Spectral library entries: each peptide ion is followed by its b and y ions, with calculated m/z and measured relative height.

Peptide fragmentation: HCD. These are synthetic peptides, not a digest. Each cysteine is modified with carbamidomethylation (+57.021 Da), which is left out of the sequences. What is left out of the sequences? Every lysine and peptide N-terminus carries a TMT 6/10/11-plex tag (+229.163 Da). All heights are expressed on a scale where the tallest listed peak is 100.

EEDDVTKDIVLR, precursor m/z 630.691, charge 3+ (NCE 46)
175.119 100 y1+
288.203 11 y2+
359.213 28 b1+
387.271 8 y3+
488.255 10 b2+
500.355 51 y4+
586.882 5 y8++
603.282 27 b3+
615.382 8 y5+
638.345 5 b7++
695.859 51 b8++
718.309 68 b4+
752.401 4 b9++
766.430 2 y11++
817.378 13 b5+
918.425 5 b6+
1073.688 3 y7+

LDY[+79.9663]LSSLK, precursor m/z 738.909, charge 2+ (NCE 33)
343.254 52 b1+
376.276 84 y1+
458.281 100 b2+
489.360 28 y2+
576.392 26 y3+
663.424 39 y4+
701.311 22 b3+
776.508 20 y5+
814.395 22 b4+
901.427 8 b5+
988.459 6 b6+
1019.538 36 y6+
1101.543 11 b7+
1134.565 30 y7+

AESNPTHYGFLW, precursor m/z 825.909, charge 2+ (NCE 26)
205.097 2 y1+
301.207 2 b1+
318.181 6 y2+
430.250 2 b2+
483.746 23 b7++
517.282 2 b3+
522.271 1 y4+
565.277 28 b8++
593.788 45 b9++
631.325 14 b4+
667.322 100 b10++
685.334 7 y5+
723.864 92 b11++
728.378 2 b5+
822.393 8 y6+
829.425 28 b6+
966.484 23 b7+
1020.494 4 y8+
1129.548 4 b8+
1186.569 2 b9+
1221.569 1 y10+
1333.637 2 b10+

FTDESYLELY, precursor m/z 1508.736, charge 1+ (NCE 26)
478.286 5 b2+
593.313 25 b3+
722.356 18 b4+
809.388 20 b5+
972.451 43 b6+
1085.535 55 b7+
1214.578 100 b8+
1327.662 86 b9+

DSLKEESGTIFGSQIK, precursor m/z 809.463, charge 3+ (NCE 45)
345.197 75 b1+
376.276 100 y1+
432.229 37 b2+
451.789 13 b4++
489.360 35 y2+
516.310 17 b5++
545.313 24 b3+
580.832 26 b6++
617.418 8 y3+
624.348 19 b7++
652.859 28 b8++
703.382 31 b9++
704.450 8 y4+
759.924 8 b10++
761.472 18 y5+
833.459 5 b11++
902.571 6 b4+
908.540 14 y6+
1031.614 4 b5+
1247.688 3 b7+
1304.710 4 b8+

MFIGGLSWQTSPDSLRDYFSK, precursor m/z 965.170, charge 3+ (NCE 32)
361.211 40 b1+
508.279 20 b2+
621.363 20 b3+
622.845 100 y8++
1023.510 20 y15++
1061.035 20 b17++
1137.074 60 y18++
1193.616 40 y19++
1267.150 40 y20++

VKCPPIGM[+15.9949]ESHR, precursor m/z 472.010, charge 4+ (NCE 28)
175.119 3 y1+
200.109 1 y3++
312.178 2 y2+
338.148 4 y5++
343.752 10 b2++
366.658 9 y6++
399.210 8 y3+
423.767 100 b3++
528.253 10 y4+
577.362 13 b6++
605.873 16 b7++
675.288 4 y5+
679.390 2 b8++
732.309 18 y6+
845.393 2 y7+

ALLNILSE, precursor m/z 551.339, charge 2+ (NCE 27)
148.060 12 y1+
235.092 68 y2+
348.177 8 y3+
414.291 5 b2+
527.375 7 b3+
641.418 78 b4+
754.502 100 b5+
867.586 57 b6+
954.619 5 b7+

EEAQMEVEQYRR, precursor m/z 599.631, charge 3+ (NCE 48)
166.114 1 y2++
175.119 75 y1+
311.675 6 y4++
331.220 22 y2+
359.213 40 b1+
376.196 2 y5++
425.730 6 y6++
488.255 100 b2+
490.251 3 y7++
494.283 2 y3+
555.772 2 y8++
559.292 76 b3+
622.342 3 y4+
687.351 78 b4+
751.385 3 y5+
818.392 15 b5+
850.453 3 y6+
947.434 9 b6+
1046.503 2 b7+
1110.536 2 y8+

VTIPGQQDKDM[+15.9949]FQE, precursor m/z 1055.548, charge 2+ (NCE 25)
329.239 21 b1+
430.286 26 b2+
543.370 100 b3+
713.427 5 b9++
770.940 31 b10++
784.367 17 y11++
825.503 2 b6+
844.458 5 b11++
917.992 7 b12++
953.562 2 b7+
982.022 14 b13++
1042.508 14 y6+
1068.589 14 b8+
1567.726 12 y11+

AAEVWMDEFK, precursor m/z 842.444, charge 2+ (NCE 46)
301.207 53 b1+
372.244 48 b2+
376.276 16 y1+
501.287 100 b3+
523.344 9 y2+
600.355 24 b4+
652.387 6 y3+
767.414 2 y4+
786.435 4 b5+
898.454 2 y5+
1032.502 3 b7+